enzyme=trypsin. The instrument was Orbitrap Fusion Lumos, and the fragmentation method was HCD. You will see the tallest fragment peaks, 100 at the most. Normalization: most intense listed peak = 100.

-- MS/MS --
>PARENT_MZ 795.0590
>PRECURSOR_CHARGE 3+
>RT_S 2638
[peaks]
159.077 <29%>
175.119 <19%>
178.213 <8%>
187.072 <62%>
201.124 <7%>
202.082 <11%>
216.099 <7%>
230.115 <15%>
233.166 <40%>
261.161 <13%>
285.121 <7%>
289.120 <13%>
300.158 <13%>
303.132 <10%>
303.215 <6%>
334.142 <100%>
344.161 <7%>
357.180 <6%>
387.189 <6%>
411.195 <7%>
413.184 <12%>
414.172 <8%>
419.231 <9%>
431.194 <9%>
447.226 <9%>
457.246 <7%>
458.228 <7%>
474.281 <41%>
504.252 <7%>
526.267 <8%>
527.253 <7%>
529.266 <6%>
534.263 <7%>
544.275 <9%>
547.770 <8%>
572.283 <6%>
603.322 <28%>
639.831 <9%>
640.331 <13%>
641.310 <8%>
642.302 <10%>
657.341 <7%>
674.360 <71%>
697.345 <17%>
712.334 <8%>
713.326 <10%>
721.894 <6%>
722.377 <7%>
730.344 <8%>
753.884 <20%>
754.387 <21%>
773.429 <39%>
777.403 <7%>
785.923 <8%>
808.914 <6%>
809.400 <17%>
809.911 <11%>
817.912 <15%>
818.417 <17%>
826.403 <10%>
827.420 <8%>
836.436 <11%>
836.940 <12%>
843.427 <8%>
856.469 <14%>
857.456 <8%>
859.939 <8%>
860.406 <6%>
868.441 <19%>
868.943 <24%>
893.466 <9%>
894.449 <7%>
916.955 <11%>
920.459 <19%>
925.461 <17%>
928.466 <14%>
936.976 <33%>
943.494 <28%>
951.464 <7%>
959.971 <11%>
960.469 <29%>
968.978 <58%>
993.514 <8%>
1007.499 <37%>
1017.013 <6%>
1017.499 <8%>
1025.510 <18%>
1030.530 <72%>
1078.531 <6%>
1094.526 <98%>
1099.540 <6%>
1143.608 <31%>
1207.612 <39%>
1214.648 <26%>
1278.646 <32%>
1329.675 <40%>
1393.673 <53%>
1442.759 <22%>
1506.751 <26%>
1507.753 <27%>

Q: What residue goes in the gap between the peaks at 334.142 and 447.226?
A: Difference 113.084, in line with leucine or isoleucine (L/I) (residue mass 113.084).

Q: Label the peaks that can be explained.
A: 159.077 = a2+, 175.119 = y1+, 187.072 = b2+, 201.124 = LS internal, 202.082 = SN internal, 216.099 = NT internal, 230.115 = TQ internal, 233.166 = FL-CO internal, 261.161 = FL internal, 285.121 = SNT-H2O internal, 300.158 = LDA internal, 303.132 = SNT internal, 303.215 = y2+, 334.142 = b3+, 357.180 = QLD internal, 387.189 = DALS internal, 419.231 = a4+, 447.226 = b4+, 457.246 = y4-NH3+, 458.228 = TQLD internal, 474.281 = y4+, 504.252 = y9++, 534.263 = b5+, 547.770 = y10++, 603.322 = y5+, 639.831 = y12++, 640.331 = y12++ 13C, 657.341 = y6-NH3+, 674.360 = y6+, 697.345 = y13++, 753.884 = y14++, 754.387 = y14++ 13C, 773.429 = y7+, 808.914 = y15-H2O++, 809.400 = y15-NH3++, 817.912 = y15++, 818.417 = y15++ 13C, 836.436 = y16-CH4SO++, 836.940 = y16-CH4SO++ 13C, 856.469 = y8-CH4SO+, 859.939 = y16-NH3++, 868.441 = y16++, 868.943 = y16++ 13C, 893.466 = y17-CH4SO++, 916.955 = y17-NH3++, 920.459 = y8+, 925.461 = y17++, 936.976 = y18-CH4SO++, 943.494 = y9-CH4SO+, 959.971 = y18-H2O++, 960.469 = y18-NH3++, 968.978 = y18++, 993.514 = y19-CH4SO++, 1007.499 = y9+, 1017.013 = y19-NH3++, 1025.510 = y19++, 1030.530 = y10-CH4SO+, 1094.526 = y10+, 1143.608 = y11-CH4SO+, 1207.612 = y11+, 1214.648 = y12-CH4SO+, 1278.646 = y12+, 1329.675 = y13-CH4SO+, 1393.673 = y13+, 1442.759 = y14-CH4SO+, 1506.751 = y14+, 1507.753 = y14+ 13C

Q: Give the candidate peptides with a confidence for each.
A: GEFLSNTQLDALSSM[+15.9949]VAEGNKR, probability 99%

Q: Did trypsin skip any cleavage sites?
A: The sequence shows 1: after K21.